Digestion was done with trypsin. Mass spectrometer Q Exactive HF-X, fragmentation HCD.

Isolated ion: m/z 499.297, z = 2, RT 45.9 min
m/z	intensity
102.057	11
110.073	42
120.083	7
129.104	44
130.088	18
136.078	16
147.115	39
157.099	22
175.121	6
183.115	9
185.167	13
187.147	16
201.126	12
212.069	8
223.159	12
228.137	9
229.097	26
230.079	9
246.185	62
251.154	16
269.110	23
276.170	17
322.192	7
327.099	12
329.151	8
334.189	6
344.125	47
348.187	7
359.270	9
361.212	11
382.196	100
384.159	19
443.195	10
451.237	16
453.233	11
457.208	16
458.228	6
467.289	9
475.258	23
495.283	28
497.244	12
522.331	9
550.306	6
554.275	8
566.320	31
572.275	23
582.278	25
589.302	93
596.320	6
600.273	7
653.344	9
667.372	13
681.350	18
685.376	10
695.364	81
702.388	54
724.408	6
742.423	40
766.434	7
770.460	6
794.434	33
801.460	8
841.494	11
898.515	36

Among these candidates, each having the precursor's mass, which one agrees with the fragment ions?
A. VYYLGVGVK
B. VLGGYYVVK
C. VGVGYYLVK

It's C: VGVGYYLVK. The counts of b and y ions that match are 4 for A, 3 for B and 8 for C.

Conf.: 0.99
Peak identities: 246.185 is y2 | 129.104 is a2 | 742.423 is y6 | 147.115 is y1 | 898.515 is y8 | 157.099 is b2 | 384.159 is internal GYY | 130.088 is y1-NH3 | 136.078 is immonium Y | 497.244 is internal GYYL | 841.494 is y7 | 522.331 is y4 | 359.270 is y3
Likely also present: IMHIAEVLNNDVK (3+, m/z 499.28): 361.212 is y3 | 382.196 is b3 | 475.258 is y4 | 495.283 is b4 | 566.320 is b5 | 589.302 is y5 | 695.364 is b6 | 702.388 is y6 | 794.434 is b7 | 801.460 is y7